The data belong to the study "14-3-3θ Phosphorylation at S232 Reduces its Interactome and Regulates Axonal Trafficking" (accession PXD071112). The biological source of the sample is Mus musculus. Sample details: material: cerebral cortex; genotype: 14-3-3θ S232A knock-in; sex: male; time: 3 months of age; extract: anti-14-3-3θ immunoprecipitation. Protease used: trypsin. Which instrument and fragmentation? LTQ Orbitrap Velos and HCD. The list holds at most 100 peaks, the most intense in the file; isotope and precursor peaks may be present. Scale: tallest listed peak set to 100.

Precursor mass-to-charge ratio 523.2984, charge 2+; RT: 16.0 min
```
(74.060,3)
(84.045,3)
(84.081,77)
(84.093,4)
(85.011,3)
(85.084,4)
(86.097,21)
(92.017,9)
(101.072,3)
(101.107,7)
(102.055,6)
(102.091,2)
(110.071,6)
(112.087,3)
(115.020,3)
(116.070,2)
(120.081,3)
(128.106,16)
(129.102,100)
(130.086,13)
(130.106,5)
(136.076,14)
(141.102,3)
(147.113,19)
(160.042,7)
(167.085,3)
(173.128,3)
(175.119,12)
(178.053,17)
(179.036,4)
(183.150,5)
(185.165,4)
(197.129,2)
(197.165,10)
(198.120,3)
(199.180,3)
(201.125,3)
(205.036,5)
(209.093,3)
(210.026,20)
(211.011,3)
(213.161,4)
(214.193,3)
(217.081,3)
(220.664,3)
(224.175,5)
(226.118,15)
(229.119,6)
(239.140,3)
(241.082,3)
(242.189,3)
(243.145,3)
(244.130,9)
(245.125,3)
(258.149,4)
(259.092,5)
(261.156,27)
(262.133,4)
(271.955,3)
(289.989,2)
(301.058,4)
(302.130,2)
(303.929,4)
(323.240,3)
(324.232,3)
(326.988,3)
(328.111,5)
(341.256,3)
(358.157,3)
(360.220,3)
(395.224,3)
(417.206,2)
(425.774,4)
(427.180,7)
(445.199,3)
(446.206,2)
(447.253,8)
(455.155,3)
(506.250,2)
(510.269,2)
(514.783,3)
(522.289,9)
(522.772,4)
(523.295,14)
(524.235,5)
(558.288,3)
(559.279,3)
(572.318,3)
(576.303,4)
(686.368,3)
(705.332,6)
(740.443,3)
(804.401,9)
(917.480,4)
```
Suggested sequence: KLVEESVNK
Posterior probability: 99%
Modified residues: none | Chemical formula: C45H80N12O16 | Calculated mass: 1044.5815 Da | Error: +0.7 ppm | Intensity explained: 55% | Bond coverage: 8 of 8 | Source protein: R3H domain-containing protein 2 (R3hdm2, Q80TM6) | Position in protein: 20-28 | Observed mass: 1044.582 Da | Stretches of unproven order: none
Fragment ions: immonium E-18 84.05; immonium K-17 84.08; immonium K-17 isotope 85.08; immonium L/I 86.10; a1 101.11; immonium E 102.06; y1-18 129.10; y1-17 130.09; y1-18 isotope 130.11; y1 147.11; a2 214.19; b2-18 224.18; b2 242.19; y2-18 243.15; y2-17 244.13; y2 261.16; b3-18 323.24; b3-17 324.23; b3 341.26; internal-VEE 358.16; y3 360.22; y4 447.25; p-17(2+) 514.78; p(2+) 523.30; y5-18 558.29; y5-17 559.28; y5 576.30; b6 686.37; y6 705.33; y7 804.40; y8 917.48